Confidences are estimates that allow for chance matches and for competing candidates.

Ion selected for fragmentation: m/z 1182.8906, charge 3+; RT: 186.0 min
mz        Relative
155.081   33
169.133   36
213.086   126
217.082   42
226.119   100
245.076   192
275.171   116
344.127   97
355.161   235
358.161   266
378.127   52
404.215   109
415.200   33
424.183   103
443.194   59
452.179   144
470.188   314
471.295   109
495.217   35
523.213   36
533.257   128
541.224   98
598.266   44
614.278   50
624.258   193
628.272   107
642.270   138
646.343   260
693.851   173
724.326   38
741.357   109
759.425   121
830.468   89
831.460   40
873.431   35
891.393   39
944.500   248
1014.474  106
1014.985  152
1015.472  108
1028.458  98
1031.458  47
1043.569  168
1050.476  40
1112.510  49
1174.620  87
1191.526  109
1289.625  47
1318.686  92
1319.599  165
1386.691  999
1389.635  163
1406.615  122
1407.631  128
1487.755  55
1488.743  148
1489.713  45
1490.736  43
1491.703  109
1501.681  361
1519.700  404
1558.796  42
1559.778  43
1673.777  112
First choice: DELLGYEAHYQSLPGAEDATPDMVNAILEEGAK
Confidence: 99%
PTMs: none | Elemental formula: C154H236N38O56S | Monoisotopic mass: 3545.6508 Da | Matched intensity: 73% | Species: Pseudomonas aeruginosa | Order not shown by the fragments: D1-E2, L4-A8, P14-G15, A16-D18, G31-K33
Peak identities:
  1386.691 y13
  1519.700 b13
  1501.681 b13-H2O
  470.188 int(PGAED)
  358.161 b3
  646.343 y6
  944.500 y9
  355.161 int(PGAE)
  245.076 b2
  693.851 y13^2
  1043.569 y10
  1319.599 b11
  533.257 y5
  213.086 int(PD)
  1406.615 b12
  759.425 y7
  275.171 y3
  1673.777 b15
  404.215 y4
  1491.703 a13
  1191.526 b10
  628.272 int(PDMVNA)
  1014.474 y20^2
  226.119 int(PGA)
  541.224 int(PGAEDA)
  1028.458 b9
  344.127 int(PDM)
  830.468 y8
  1174.620 y11
  443.194 int(PDMV)
  1487.755 y14
  1289.625 y12
  1558.796 y15
  217.082 a2
  891.393 b8
  155.081 int(PG)

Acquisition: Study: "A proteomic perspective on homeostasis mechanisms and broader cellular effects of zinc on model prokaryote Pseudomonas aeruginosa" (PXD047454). The analysed material came from Pseudomonas aeruginosa PAO1. Sample details: material: cells; medium: M9 minimal medium; time: 16 h (mid-log phase). Protein digestion was performed with trypsin. Note that the instrument was Q Exactive.